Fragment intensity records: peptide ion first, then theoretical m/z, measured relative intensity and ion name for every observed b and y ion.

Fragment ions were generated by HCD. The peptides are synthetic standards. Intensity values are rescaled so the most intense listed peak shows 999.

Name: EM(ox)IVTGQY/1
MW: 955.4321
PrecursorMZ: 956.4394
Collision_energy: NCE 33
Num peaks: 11
277.085 999 b2
310.140 70 y2
367.161 40 y3
390.169 729 b3
468.209 80 y4
489.238 160 b4
567.277 40 y5
590.285 50 b5
647.307 20 b6
680.361 10 y6
775.365 10 b7

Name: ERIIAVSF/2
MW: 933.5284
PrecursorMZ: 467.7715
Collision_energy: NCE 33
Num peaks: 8
166.086 999 y1
253.118 659 y2
286.151 50 b2
399.235 30 b3
512.319 120 b4
583.356 799 b5
682.425 659 b6
769.457 270 b7

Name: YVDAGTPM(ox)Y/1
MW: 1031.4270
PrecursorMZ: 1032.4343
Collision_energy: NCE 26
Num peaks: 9
329.117 30 y2
378.166 10 b3
426.169 999 y3
527.217 50 y4
607.272 50 b6
655.276 10 y6
770.303 10 y7
851.360 20 b8
869.371 10 y8

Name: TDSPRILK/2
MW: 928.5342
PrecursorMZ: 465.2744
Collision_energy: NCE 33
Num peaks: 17
147.113 400 y1
217.082 619 b2
260.197 80 y2
279.138 20 b5²⁺
304.114 50 b3
313.721 90 y5²⁺
335.680 20 b6²⁺
357.237 380 y6²⁺
373.281 20 y3
414.751 80 y7²⁺
529.382 50 y4
557.268 210 b5
626.435 599 y5
670.352 200 b6
713.467 999 y6
783.436 200 b7
828.494 390 y7

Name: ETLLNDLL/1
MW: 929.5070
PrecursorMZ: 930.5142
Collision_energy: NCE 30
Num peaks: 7
231.098 241 b2
245.186 144 y2
344.182 999 b3
457.266 205 b4
474.256 96 y4
571.309 96 b5
686.336 325 b6

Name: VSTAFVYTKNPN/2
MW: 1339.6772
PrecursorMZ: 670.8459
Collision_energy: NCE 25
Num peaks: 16
187.108 100 b2
230.114 999 y2
288.155 120 b3
344.156 180 y3
359.193 270 b4
472.251 200 y4
506.261 350 b5
527.272 210 y9²⁺
573.299 480 y5
605.329 230 b6
736.362 999 y6
835.431 599 y7
982.499 400 y8
997.535 80 b9
1053.536 90 y9
1111.578 320 b10

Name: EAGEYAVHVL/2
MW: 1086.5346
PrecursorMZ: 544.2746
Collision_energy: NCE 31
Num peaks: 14
132.102 110 y1
201.087 240 b2
231.170 100 y2
258.108 160 b3
269.671 30 y5²⁺
351.203 80 y6²⁺
368.229 999 y3
444.235 40 y8²⁺
467.298 370 y4
538.335 749 y5
701.398 839 y6
830.441 80 y7
887.462 400 y8
958.499 70 y9

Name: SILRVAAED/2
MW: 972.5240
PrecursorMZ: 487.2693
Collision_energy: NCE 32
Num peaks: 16
134.045 490 y1
201.123 220 b2
235.658 20 b4²⁺
263.087 60 y2
285.192 20 b5²⁺
314.207 10 b3
320.711 20 b6²⁺
334.124 30 y3
356.229 10 b7²⁺
470.309 190 b4
569.377 120 b5
640.414 529 b6
660.331 150 y6
711.451 849 b7
773.415 999 y7
840.494 450 b8

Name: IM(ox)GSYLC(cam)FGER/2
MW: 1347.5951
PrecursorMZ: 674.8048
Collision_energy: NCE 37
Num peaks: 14
175.119 220 y1
261.127 140 b2
304.162 20 y2
318.148 40 b3
361.183 120 y3
405.180 20 b4
508.251 180 y4
568.244 10 b5
668.282 390 y5
781.366 330 y6
944.429 310 y7
1031.462 180 y8
1088.483 999 y9
1235.518 40 y10

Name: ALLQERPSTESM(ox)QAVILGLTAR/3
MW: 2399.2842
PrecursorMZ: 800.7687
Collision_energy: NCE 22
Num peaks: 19
347.204 91 y3
517.309 726 y5
630.393 454 y6
680.332 91 b12²⁺
711.415 182 b6
743.477 545 y7
744.362 363 b13²⁺
779.880 999 b14²⁺
829.414 726 b15²⁺
842.546 454 y8
845.446 91 y16²⁺
885.956 454 b16²⁺
913.583 272 y9
942.498 272 b17²⁺
971.009 182 b18²⁺
988.018 91 y18²⁺
1041.641 91 y10
1052.047 91 y19²⁺
1108.589 91 y20²⁺